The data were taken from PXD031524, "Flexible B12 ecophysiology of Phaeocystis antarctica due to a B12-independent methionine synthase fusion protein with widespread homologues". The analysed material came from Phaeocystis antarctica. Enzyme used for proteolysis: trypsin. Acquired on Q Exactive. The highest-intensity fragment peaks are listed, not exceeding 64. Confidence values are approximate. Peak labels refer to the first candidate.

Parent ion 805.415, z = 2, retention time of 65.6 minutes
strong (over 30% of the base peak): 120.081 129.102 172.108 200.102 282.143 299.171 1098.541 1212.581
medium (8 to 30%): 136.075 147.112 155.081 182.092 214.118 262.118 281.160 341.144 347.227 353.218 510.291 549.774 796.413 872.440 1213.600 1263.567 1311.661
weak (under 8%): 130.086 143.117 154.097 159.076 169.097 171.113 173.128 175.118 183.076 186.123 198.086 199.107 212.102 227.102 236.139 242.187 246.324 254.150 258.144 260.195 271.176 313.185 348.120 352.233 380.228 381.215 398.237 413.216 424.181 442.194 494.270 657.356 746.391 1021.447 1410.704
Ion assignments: {"y1": 147.11, "y2": 260.20, "y3": 347.23, "y4": 510.29, "y5": 657.36, "y7": 872.44, "y9": 1098.54, "y9(2+)": 549.77, "y10": 1212.58, "y11": 1311.66, "y12": 1410.70, "b2": 200.10, "b3": 299.17, "b4": 398.24, "y1-18": 129.10, "y1-17": 130.09, "y2-18": 242.19, "b2-18": 182.09, "b2-17": 183.08, "b3-18": 281.16, "b3-17": 282.14, "b4-18": 380.23, "b4-17": 381.22, "b5-18": 494.27, "a2": 172.11, "a3": 271.18, "parent-18(2+)": 796.41, "internal-AV-28": 143.12, "internal-AV": 171.11, "internal-VN-28": 186.12, "internal-PE-28": 199.11, "internal-NP": 212.10, "internal-VN": 214.12, "internal-PE": 227.10, "internal-VVN": 313.19, "internal-NPE": 341.14, "internal-PENT": 442.19, "immonium F": 120.08, "immonium Y": 136.08}
Interpretation: QAVVNPENTFYSIK (almost certain, 99%)
Elemental formula: C73H112N18O23
Theoretical neutral mass: 1608.8148 Da
Explained intensity: 82%
Bonds covered: 10 of 13
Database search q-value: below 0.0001
Organism: Phaeocystis antarctica
Measured neutral mass: 1608.815 Da